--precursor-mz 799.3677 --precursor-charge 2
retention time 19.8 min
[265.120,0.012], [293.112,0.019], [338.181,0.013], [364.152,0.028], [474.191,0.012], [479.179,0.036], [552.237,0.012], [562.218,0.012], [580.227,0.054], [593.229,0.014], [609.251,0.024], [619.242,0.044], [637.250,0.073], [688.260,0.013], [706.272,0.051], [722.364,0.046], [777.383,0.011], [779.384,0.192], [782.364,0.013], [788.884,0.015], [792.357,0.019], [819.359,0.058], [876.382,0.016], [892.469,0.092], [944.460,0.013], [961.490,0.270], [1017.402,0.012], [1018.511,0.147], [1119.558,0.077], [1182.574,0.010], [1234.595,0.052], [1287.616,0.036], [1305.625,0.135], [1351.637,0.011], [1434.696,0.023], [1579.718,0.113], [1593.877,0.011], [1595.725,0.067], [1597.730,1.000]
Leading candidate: YEADTGS[Dehydrated]LGGNNVYR
Posterior probability: 0.90
Mods: dehydration on S7; Elemental formula: C68H100N20O25; Error: +2.5 ppm; Share of listed intensity explained: 88%; Precursor neutral mass: 1596.721 Da
Annotated peaks: a2 at 265.120, b2 at 293.112, y2 at 338.181, b3 at 364.152, b4 at 479.179, a5 at 552.237, b5-H2O at 562.218, b5 at 580.227, a6 at 609.251, b6-H2O at 619.242, b6 at 637.250, b7-H2O at 688.260, b7 at 706.272, y6 at 722.364, y7 at 779.384, b8 at 819.359, b9 at 876.382, y8 at 892.469, y9-NH3 at 944.460, y9 at 961.490, y10 at 1018.511, y11 at 1119.558, y12 at 1234.595, y13-H2O at 1287.616, y13 at 1305.625, prec at 1597.730

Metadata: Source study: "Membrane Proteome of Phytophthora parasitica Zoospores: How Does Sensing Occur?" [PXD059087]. The sample analysed here came from Phytophthora nicotianae. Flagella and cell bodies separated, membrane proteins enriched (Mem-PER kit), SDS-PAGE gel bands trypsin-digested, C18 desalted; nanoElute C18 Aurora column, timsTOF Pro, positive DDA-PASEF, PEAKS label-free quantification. Sample conditions: material: zoospore flagella membrane fraction; time: zoospore stage; medium: V8 liquid medium, then 2% water agar for 7 days, zoospores released in water; extract: membrane-enriched (Mem-PER), SDS-PAGE gel band in-gel tryptic digest. Proteins were proteolysed with trypsin. MS/MS acquired on timsTOF Pro.